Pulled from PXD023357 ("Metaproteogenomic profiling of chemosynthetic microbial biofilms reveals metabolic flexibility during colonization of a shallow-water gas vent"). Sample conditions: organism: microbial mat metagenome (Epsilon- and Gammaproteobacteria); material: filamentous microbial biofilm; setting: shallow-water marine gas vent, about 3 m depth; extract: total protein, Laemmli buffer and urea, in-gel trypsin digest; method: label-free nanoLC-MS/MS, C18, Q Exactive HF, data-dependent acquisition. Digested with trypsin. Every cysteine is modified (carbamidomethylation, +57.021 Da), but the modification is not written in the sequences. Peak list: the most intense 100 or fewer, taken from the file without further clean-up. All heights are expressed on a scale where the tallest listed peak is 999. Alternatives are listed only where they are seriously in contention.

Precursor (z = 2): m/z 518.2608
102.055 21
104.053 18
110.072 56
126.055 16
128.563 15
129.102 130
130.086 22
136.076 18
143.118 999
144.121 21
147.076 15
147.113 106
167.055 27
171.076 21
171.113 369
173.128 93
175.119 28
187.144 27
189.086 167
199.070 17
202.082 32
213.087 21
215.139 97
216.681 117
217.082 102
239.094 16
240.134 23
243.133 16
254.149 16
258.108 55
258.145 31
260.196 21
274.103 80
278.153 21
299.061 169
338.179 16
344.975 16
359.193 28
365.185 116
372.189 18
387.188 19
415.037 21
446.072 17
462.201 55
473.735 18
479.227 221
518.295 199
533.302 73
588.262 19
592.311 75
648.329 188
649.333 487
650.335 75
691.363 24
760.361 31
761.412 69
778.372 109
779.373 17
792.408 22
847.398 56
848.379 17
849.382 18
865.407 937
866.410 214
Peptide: AVSQ(+0.98)GINSMK (0.99)
Mods: deamidation on Q4
Monoisotopic mass: 1034.5066 Da
Intensity explained: 75%
Backbone bonds with an ion: 8 of 9
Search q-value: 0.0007
Ion assignments: y1 = 147.113; y2 = 278.153; y3 = 365.185; y4 = 479.227; y5 = 592.311; y6 = 649.333; y7 = 778.372; y8 = 865.407; b2 = 171.113; b3 = 258.145; b4 = 387.188; y1-H2O = 129.102; y1-NH3 = 130.086; y4-NH3 = 462.201; y7-H2O = 760.361; y8-H2O = 847.398; y8-NH3 = 848.379; y9-H2O++ = 473.735; b3-H2O = 240.134; a2 = 143.118; a4 = 359.193; int(SQ(+0.98)-CO) = 189.086; int(SQ(+0.98)-H2O) = 199.070; int(NS) = 202.082; int(SQ(+0.98)) = 217.082; int(SQ(+0.98)G) = 274.103; int(GINS) = 372.189; Imm-M = 104.053; a2 isotope = 144.121; y6 isotope = 650.335; y7 isotope = 779.373; y8-NH3 isotope = 849.382; y8 isotope = 866.410